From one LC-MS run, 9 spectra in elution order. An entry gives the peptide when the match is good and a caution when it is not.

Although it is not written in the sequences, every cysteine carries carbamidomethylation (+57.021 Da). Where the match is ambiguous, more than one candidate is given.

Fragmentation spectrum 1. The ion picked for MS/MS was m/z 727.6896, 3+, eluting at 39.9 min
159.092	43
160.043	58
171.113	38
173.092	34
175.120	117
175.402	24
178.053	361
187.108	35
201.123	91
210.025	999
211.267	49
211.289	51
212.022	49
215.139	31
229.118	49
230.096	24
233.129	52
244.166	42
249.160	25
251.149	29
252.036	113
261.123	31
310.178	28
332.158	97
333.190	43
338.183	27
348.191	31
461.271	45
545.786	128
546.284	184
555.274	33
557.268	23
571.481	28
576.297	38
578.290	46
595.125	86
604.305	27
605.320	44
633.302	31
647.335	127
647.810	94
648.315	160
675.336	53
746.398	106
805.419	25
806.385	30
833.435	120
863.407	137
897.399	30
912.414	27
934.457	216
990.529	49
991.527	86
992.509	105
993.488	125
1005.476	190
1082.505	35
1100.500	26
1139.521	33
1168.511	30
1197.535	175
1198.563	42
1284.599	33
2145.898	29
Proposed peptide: EVVGHSGTYTGSATSVADLNSK at M+1 - 90%
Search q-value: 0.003
Matched peaks:
159.092	43	?
160.043	58	?
171.113	38	?
173.092	34	?
175.120	117	?
175.402	24	?
178.053	361	?
187.108	35	?
201.123	91	a2
210.025	999	?
211.267	49	?
211.289	51	?
212.022	49	?
215.139	31	?
229.118	49	b2
230.096	24	?
233.129	52	?
244.166	42	?
249.160	25	?
251.149	29	?
252.036	113	?
261.123	31	?
310.178	28	b3-H2O
332.158	97	?
333.190	43	?
338.183	27	?
348.191	31	y3
461.271	45	y4
545.786	128	?
546.284	184	?
555.274	33	?
557.268	23	?
571.481	28	?
576.297	38	y5
578.290	46	?
595.125	86	?
604.305	27	?
605.320	44	?
633.302	31	?
647.335	127	y6
647.810	94	?
648.315	160	b7-H2O
675.336	53	?
746.398	106	y7
805.419	25	?
806.385	30	?
833.435	120	y8
863.407	137	?
897.399	30	?
912.414	27	b9-H2O
934.457	216	?
990.529	49	?
991.527	86	?
992.509	105	?
993.488	125	?
1005.476	190	?
1082.505	35	?
1100.500	26	?
1139.521	33	?
1168.511	30	?
1197.535	175	?
1198.563	42	?
1284.599	33	?
2145.898	29	?

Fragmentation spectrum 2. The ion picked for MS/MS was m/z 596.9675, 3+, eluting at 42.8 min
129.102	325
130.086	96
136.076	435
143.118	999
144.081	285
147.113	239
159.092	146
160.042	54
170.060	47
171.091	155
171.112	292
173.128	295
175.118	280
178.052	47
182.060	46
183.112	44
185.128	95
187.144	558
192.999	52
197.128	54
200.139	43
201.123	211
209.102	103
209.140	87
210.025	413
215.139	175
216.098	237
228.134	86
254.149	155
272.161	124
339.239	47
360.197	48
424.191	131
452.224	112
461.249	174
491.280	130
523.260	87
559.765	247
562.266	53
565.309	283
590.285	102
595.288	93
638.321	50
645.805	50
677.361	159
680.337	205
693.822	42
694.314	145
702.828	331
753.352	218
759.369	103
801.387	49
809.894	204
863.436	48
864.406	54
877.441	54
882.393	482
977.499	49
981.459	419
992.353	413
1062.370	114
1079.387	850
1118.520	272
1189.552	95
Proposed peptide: no peptide assigned

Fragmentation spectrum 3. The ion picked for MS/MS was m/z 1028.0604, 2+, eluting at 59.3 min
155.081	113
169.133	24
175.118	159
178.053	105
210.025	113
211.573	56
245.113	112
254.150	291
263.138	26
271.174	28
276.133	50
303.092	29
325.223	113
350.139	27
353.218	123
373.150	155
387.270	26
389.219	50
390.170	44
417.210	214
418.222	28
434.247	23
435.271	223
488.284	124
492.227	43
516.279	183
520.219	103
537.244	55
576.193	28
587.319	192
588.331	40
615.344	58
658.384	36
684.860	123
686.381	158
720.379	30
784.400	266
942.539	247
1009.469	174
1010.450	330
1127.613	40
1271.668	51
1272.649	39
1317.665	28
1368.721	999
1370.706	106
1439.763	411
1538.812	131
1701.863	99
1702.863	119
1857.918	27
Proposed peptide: VPGVYVAPGSGQPGSSGAVVIR at M+1 - 90%
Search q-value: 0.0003
Matched peaks:
155.081	113	internal-PG
169.133	24	a2
175.118	159	y1
178.053	105	?
210.025	113	?
211.573	56	?
245.113	112	?
254.150	291	b3
263.138	26	internal-VY
271.174	28	y2-NH3
276.133	50	?
303.092	29	?
325.223	113	a4
350.139	27	?
353.218	123	b4
373.150	155	?
387.270	26	y3
389.219	50	?
390.170	44	?
417.210	214	internal-PGVY
418.222	28	?
434.247	23	?
435.271	223	?
488.284	124	a5
492.227	43	?
516.279	183	b5
520.219	103	?
537.244	55	?
576.193	28	?
587.319	192	internal-PGVYVA
588.331	40	?
615.344	58	b6
658.384	36	?
684.860	123	y15++
686.381	158	b7
720.379	30	y16++
784.400	266	?
942.539	247	y10
1009.469	174	?
1010.450	330	?
1127.613	40	y12
1271.668	51	y14
1272.649	39	?
1317.665	28	?
1368.721	999	y15
1370.706	106	?
1439.763	411	y16
1538.812	131	y17
1701.863	99	y18
1702.863	119	y18 isotope
1857.918	27	?

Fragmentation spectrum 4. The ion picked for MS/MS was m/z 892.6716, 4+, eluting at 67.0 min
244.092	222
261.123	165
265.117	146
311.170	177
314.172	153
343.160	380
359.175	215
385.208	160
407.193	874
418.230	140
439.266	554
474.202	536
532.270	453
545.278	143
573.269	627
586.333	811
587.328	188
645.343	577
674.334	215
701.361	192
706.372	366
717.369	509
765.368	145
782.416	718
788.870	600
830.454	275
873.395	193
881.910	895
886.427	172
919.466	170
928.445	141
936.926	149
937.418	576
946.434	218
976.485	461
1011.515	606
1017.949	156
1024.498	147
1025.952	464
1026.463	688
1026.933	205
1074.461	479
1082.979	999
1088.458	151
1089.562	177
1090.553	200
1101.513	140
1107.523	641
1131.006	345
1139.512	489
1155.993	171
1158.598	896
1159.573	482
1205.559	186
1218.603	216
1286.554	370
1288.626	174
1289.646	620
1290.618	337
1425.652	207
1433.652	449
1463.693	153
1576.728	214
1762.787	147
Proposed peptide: MVQDVKPGGVFMINCQWNDEELGHHLNAEAK at M+1 - 99%
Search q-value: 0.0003
Matched peaks:
244.092	222	internal-QD
261.123	165	?
265.117	146	?
311.170	177	internal-PGGV
314.172	153	y6-H2O++
343.160	380	internal-VQD
359.175	215	b3
385.208	160	?
407.193	874	?
418.230	140	y4
439.266	554	?
474.202	536	b4
532.270	453	y5
545.278	143	a5
573.269	627	b5
586.333	811	?
587.328	188	?
645.343	577	?
674.334	215	y12++
701.361	192	b6
706.372	366	?
717.369	509	?
765.368	145	?
782.416	718	y7
788.870	600	y14++
830.454	275	?
873.395	193	y15-NH3++
881.910	895	y15++
886.427	172	?
919.466	170	y8
928.445	141	?
936.926	149	y16-H2O++
937.418	576	y16-NH3++
946.434	218	?
976.485	461	y9
1011.515	606	b10
1017.949	156	?
1024.498	147	?
1025.952	464	y17++
1026.463	688	y17++ isotope
1026.933	205	?
1074.461	479	y18-NH3++
1082.979	999	y18++
1088.458	151	?
1089.562	177	y10
1090.553	200	?
1101.513	140	b19-H2O++
1107.523	641	?
1131.006	345	y19-NH3++
1139.512	489	y19++
1155.993	171	?
1158.598	896	b11
1159.573	482	?
1205.559	186	?
1218.603	216	y11
1286.554	370	?
1288.626	174	?
1289.646	620	b12
1290.618	337	?
1425.652	207	?
1433.652	449	y25++
1463.693	153	?
1576.728	214	y14
1762.787	147	y15

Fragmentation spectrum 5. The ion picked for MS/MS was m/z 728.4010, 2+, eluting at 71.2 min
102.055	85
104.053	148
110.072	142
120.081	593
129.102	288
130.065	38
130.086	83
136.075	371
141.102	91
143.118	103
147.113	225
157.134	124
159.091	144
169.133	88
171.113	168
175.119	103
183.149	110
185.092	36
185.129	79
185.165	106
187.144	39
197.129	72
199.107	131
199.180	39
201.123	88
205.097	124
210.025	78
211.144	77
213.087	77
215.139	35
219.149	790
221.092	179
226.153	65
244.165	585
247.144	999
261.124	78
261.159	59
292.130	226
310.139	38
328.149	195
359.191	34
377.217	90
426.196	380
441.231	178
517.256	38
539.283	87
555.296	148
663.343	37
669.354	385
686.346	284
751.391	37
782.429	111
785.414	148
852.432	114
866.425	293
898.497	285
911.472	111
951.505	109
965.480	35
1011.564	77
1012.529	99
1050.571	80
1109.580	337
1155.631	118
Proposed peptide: YGAIVVATGFDTIK at M+1 - 60% or something unlisted - 40%
Matched peaks:
102.055	85	?
104.053	148	?
110.072	142	?
120.081	593	imm F
129.102	288	y1-H2O
130.065	38	?
130.086	83	y1-NH3
136.075	371	imm Y
141.102	91	?
143.118	103	?
147.113	225	y1
157.134	124	?
159.091	144	?
169.133	88	?
171.113	168	?
175.119	103	?
183.149	110	?
185.092	36	?
185.129	79	?
185.165	106	?
187.144	39	?
197.129	72	?
199.107	131	?
199.180	39	?
201.123	88	?
205.097	124	?
210.025	78	?
211.144	77	?
213.087	77	?
215.139	35	?
219.149	790	?
221.092	179	b2
226.153	65	?
244.165	585	?
247.144	999	?
261.124	78	?
261.159	59	?
292.130	226	b3
310.139	38	?
328.149	195	?
359.191	34	?
377.217	90	?
426.196	380	?
441.231	178	?
517.256	38	?
539.283	87	?
555.296	148	?
663.343	37	y6-NH3
669.354	385	?
686.346	284	?
751.391	37	?
782.429	111	?
785.414	148	?
852.432	114	y8
866.425	293	?
898.497	285	?
911.472	111	?
951.505	109	y9
965.480	35	?
1011.564	77	?
1012.529	99	?
1050.571	80	y10
1109.580	337	?
1155.631	118	?

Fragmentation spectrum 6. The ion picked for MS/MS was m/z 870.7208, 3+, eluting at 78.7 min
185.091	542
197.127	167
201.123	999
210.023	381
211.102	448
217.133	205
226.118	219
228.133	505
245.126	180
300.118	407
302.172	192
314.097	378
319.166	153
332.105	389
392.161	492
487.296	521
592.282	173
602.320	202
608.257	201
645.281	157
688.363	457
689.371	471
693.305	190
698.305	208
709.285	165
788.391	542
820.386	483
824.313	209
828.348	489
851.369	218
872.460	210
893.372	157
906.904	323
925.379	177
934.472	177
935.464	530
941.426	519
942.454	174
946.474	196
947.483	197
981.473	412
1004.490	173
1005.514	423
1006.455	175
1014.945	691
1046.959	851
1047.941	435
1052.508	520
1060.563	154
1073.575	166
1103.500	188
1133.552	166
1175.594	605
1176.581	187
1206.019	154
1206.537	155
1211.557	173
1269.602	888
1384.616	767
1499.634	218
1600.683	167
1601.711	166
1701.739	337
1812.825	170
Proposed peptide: SITTDPFM[Oxidation]TTDN[Deamidated]GNYFWDRPSK - 95%
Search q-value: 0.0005
Matched peaks:
185.091	542	?
197.127	167	?
201.123	999	b2
210.023	381	?
211.102	448	?
217.133	205	?
226.118	219	?
228.133	505	?
245.126	180	?
300.118	407	?
302.172	192	b3
314.097	378	internal-TDN[Deamidated]-H2O
319.166	153	?
332.105	389	internal-TDN[Deamidated]
392.161	492	internal-PFM[Oxidation]
487.296	521	y4
592.282	173	?
602.320	202	y5
608.257	201	?
645.281	157	?
688.363	457	?
689.371	471	?
693.305	190	?
698.305	208	?
709.285	165	internal-PFM[Oxidation]TTD
788.391	542	y6
820.386	483	?
824.313	209	?
828.348	489	?
851.369	218	y14++
872.460	210	?
893.372	157	?
906.904	323	?
925.379	177	?
934.472	177	?
935.464	530	y7
941.426	519	?
942.454	174	?
946.474	196	?
947.483	197	?
981.473	412	?
1004.490	173	?
1005.514	423	?
1006.455	175	?
1014.945	691	y17-CH4SO++
1046.959	851	y17++
1047.941	435	?
1052.508	520	?
1060.563	154	?
1073.575	166	?
1103.500	188	?
1133.552	166	?
1175.594	605	?
1176.581	187	?
1206.019	154	?
1206.537	155	?
1211.557	173	?
1269.602	888	y10
1384.616	767	y11
1499.634	218	y12
1600.683	167	y13
1601.711	166	?
1701.739	337	y14
1812.825	170	?

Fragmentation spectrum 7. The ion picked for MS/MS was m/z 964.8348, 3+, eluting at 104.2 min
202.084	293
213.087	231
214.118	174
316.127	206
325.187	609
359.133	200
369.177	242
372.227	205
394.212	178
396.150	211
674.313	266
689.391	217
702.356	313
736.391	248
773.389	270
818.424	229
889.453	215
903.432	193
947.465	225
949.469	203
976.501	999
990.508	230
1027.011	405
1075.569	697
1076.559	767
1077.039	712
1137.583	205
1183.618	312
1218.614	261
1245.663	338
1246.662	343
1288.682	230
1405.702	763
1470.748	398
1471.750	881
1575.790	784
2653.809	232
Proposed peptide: SNNPINVVSATFAGLCGLVSAESVAEKR at M+2 - 75% or SNNPIN[Deamidated]VVSATFAGLCGLVSAESVAEKR at M+1 - 15%
The 1 Da shift has two readings: isotope or deamidation.
Matched peaks under the best match:
202.084	293	b2
213.087	231	?
214.118	174	internal-NV
316.127	206	b3
325.187	609	internal-NPI
359.133	200	?
369.177	242	?
372.227	205	?
394.212	178	?
396.150	211	b4-NH3
674.313	266	?
689.391	217	y6
702.356	313	?
736.391	248	?
773.389	270	?
818.424	229	y7
889.453	215	?
903.432	193	?
947.465	225	?
949.469	203	?
976.501	999	y9
990.508	230	?
1027.011	405	y20++
1075.569	697	y10
1076.559	767	y21++
1077.039	712	?
1137.583	205	?
1183.618	312	?
1218.614	261	?
1245.663	338	y12
1246.662	343	y12 isotope
1288.682	230	?
1405.702	763	y13
1470.748	398	?
1471.750	881	?
1575.790	784	y15
2653.809	232	?

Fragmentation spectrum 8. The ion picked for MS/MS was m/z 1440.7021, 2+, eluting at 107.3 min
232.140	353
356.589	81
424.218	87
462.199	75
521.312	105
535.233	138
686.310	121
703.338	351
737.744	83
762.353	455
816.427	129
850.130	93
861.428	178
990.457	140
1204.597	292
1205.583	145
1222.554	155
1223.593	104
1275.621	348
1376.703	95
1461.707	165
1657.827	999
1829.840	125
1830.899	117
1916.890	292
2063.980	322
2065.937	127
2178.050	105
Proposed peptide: IPSYNQLFSGDPVWATLEVGGIGMDGR at M+1 - 90%
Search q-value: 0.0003
Matched peaks:
232.140	353	y2
356.589	81	?
424.218	87	?
462.199	75	internal-PSYN
521.312	105	?
535.233	138	y5
686.310	121	b6-NH3
703.338	351	b6
737.744	83	?
762.353	455	y8
816.427	129	b7
850.130	93	?
861.428	178	y9
990.457	140	y10
1204.597	292	y12
1205.583	145	?
1222.554	155	b11
1223.593	104	?
1275.621	348	y13
1376.703	95	?
1461.707	165	y14
1657.827	999	y16
1829.840	125	?
1830.899	117	?
1916.890	292	y19
2063.980	322	y20
2065.937	127	?
2178.050	105	?

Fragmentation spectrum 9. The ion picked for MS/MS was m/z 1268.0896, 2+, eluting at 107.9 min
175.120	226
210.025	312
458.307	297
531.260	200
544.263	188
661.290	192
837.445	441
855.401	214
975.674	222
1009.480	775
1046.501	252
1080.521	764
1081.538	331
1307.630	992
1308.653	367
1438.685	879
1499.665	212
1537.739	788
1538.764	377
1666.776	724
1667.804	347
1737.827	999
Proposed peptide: FFENCVAEVMNLAGDYSELAVR at M+1 - 85% or something unlisted - 15%
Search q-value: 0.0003
Matched peaks:
175.120	226	y1
210.025	312	?
458.307	297	y4
531.260	200	?
544.263	188	?
661.290	192	?
837.445	441	y7
855.401	214	?
975.674	222	?
1009.480	775	y9
1046.501	252	?
1080.521	764	y10
1081.538	331	?
1307.630	992	y12
1308.653	367	?
1438.685	879	y13
1499.665	212	?
1537.739	788	y14
1538.764	377	?
1666.776	724	y15
1667.804	347	?
1737.827	999	y16

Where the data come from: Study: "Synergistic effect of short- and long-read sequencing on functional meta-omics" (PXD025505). Enzymatic digestion was performed using trypsin. Analysis was carried out on Q Exactive HF.